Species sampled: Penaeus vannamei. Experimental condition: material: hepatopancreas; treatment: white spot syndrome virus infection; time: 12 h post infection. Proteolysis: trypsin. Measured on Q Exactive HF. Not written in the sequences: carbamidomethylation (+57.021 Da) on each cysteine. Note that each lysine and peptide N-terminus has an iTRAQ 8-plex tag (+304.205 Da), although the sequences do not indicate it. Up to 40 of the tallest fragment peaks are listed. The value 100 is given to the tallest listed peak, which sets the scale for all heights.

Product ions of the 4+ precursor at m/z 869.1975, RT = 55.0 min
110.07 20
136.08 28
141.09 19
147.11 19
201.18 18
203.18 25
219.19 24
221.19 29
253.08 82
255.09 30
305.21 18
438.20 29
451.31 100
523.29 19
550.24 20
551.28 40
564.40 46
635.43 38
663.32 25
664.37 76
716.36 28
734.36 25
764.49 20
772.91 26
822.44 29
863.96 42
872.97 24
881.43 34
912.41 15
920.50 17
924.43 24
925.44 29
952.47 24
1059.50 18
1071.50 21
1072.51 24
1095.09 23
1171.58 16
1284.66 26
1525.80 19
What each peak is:
550.24	y4
663.32	y5 +I
734.36	y6 +A
881.43	y7 +F
952.47	y8 +A
716.36	b7^2
772.91	b8^2 +L
822.44	b9^2 +V
872.97	b10^2 +T
863.96	b10-H2O^2
920.50	b11-H2O^2
136.08	imm(Y)
First choice: YKDEDGDLVTIFDSSDLAFAIQCSR, 90%
Modifications: only the fixed ones; Molecular formula: C138[13C]14H237N37[15N]2O51S; Calculated mass: 3472.7282 Da; Error: +9.4 ppm; Cleavages seen: 9 of 24; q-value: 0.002; Residues the ladder does not order: Y1-D7, I11-L17, Q22-R25